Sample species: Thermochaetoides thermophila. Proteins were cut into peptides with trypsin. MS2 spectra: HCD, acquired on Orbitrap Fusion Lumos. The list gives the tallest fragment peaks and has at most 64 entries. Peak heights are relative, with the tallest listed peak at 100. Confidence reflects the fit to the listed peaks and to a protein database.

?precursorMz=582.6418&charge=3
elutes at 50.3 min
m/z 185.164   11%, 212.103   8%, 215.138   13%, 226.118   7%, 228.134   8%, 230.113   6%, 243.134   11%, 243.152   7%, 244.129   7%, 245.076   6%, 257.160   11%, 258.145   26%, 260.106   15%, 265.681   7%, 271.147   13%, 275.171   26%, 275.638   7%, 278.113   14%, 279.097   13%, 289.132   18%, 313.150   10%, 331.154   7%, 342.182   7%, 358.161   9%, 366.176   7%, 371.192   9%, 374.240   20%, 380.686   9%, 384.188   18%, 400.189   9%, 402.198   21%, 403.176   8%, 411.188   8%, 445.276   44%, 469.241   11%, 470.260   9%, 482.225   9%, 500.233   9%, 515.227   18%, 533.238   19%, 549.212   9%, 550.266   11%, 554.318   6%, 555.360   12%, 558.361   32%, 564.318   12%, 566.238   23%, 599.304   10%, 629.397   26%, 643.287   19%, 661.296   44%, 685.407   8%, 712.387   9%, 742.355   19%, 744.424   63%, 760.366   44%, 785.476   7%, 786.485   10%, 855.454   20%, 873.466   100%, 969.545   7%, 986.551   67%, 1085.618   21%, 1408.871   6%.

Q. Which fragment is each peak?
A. y(2) +QK at 275.171, y(3) +V at 374.240, y(4) +A at 445.276, y(5) +L at 558.361, y(6) +A at 629.397, y(7) +D at 744.424, y(9) +LE at 986.551, y(10) +V at 1085.618, b(3) +TAA at 244.129, b(5) +SA at 402.198, b(6) +M at 533.238, b(7) +Q at 661.296, b(8) +V at 760.366, y(2)-18 at 257.160, y(2)-17 at 258.145, b(3)-18 at 226.118, b(4)-18 at 313.150, b(5)-18 at 384.188, b(6)-18 at 515.227, b(7)-18 at 643.287, b(8)-18 at 742.355, int AAS-18 at 212.103, int LE-28 at 215.138, int QV at 228.134, int AAS at 230.113, int LE at 243.134, int ED at 245.076, int MQ at 260.106, int LED at 358.161, int DALA at 371.192, int QVLE at 470.260

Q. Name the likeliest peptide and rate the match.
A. {"TAASAMQVLEDALAVQK": 0.99}

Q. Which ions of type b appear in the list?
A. b3, b5, b6, b7 and b8.

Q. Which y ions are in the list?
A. y2, y3, y4, y5, y6, y7, y9 and y10.

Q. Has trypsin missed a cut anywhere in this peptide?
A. None were missed.